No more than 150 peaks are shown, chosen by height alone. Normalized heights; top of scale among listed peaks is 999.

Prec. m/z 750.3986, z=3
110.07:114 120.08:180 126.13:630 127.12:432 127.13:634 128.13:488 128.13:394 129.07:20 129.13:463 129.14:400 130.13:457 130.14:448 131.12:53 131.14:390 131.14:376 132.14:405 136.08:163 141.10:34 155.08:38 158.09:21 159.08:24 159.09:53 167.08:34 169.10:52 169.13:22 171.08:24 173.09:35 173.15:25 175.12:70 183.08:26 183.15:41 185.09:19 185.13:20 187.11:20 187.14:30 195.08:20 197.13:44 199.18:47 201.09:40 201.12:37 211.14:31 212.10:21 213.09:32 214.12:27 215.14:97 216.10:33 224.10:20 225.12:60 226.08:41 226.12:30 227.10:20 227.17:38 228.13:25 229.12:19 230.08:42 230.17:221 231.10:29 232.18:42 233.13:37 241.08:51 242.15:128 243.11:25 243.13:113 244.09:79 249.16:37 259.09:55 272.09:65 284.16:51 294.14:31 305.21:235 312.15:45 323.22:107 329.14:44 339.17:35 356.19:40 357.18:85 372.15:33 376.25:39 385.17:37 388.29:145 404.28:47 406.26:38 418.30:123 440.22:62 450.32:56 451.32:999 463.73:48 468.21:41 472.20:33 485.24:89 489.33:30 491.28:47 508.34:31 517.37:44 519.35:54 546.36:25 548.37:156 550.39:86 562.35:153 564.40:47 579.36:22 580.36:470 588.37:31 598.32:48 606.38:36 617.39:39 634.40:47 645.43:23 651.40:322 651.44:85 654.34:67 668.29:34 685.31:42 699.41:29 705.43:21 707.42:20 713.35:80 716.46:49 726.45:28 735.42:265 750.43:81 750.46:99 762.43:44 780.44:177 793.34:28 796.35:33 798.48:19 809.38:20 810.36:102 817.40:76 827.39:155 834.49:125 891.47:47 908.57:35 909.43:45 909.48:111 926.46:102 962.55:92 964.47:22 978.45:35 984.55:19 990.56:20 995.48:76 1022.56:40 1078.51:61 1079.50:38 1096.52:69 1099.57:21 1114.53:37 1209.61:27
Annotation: 451.32 y1 +K(+304.21) | 580.36 y2 +E | 651.40 y3 +A | 780.44 y4 +E | 909.48 y5 +E | 1022.56 y6 +L | 242.15 b2 +LQ | 356.19 b3 +N | 485.24 b4 +E | 598.32 b5 +L | 713.35 b6 +D | 827.39 b7 +N | 926.46 b8 +V | 1114.53 b10 +ST | 562.35 y2-18 | 762.43 y4-18 | 891.47 y5-18 | 225.12 b2-17 | 339.17 b3-17 | 468.21 b4-17 | 809.38 b7-18 | 810.36 b7-17 | 909.43 b8-17 | 995.48 b9-18 | 1096.52 b10-18 | 1209.61 b11-18 | 169.10 internal VS-18 | 173.09 internal EA-28 | 183.08 internal EA-18 | 187.11 internal VS | 187.14 internal TL-28 | 197.13 internal TL-18 | 199.18 internal LL-28 | 201.09 internal EA | 201.12 internal LD-28 | 214.12 internal NV | 215.14 internal TL | 216.10 internal NE-28 | 226.08 internal NE-18 | 227.17 internal LL | 229.12 internal LD | 230.08 internal DN | 231.10 internal EE-28 | 241.08 internal EE-18 | 243.11 internal QN | 243.13 internal EL | 244.09 internal NE | 259.09 internal EE | 329.14 internal DNV | 357.18 internal NEL | 372.15 internal QNE | 472.20 internal NELD | 305.21 cleaved tag | 126.13 reporter | 127.12 reporter | 127.13 reporter | 128.13 reporter | 128.13 reporter | 129.13 reporter | 129.14 reporter | 130.13 reporter | 130.14 reporter | 131.14 reporter | 131.14 reporter | 132.14 reporter
Proposed peptides:
1) LQNELDNVSTLLEEAEK(+304.21) | 99%
Elemental formula: C90[13C]7H162N22[15N]2O36
Monoisotopic mass: 2248.1759 Da
Intensity explained: 70%
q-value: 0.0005
Protein: Myosin-10 (Myh10, Q61879)
Residues: 1285-1301
Neutral mass: 2248.174 Da

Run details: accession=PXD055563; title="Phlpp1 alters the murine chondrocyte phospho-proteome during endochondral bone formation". The sample is from Mus musculus. Experimental condition: material: chondrocytes; extract: total protein (unenriched); fraction: 12. Digestion protease: trypsin. Instrument used: Orbitrap Fusion Lumos.